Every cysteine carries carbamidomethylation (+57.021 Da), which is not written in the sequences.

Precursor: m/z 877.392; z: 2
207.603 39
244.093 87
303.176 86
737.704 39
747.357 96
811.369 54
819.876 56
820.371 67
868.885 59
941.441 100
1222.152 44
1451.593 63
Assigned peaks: 303.176 -> y3, 747.357 -> y7, 941.441 -> y9, 819.876 -> y14++, 244.093 -> b2, 1451.593 -> b12, 811.369 -> y14-NH3++, 868.885 -> precursor-NH3++, 820.371 -> y14++ 13C
Peptide: DQYYDKGHTEVDGAR - 0.90
PTMs: none | Monoisotopic mass: 1752.7703 Da | Bonds covered: 5 of 14 | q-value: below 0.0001 | Observed mass: 1752.769 Da | Order not fixed by the main ion series: Y3-K6, G7-H8, T9-D12, G13-R15

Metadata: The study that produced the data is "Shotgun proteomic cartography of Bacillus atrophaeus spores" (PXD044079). The sample analysed here came from Bacillus atrophaeus ATCC 9372. Conditions of this sample: strain: ATCC 9372; material: spores; extract: SDS-PAGE single band, trypsin digest. The sample was digested using trypsin. These spectra were measured on Q Exactive HF.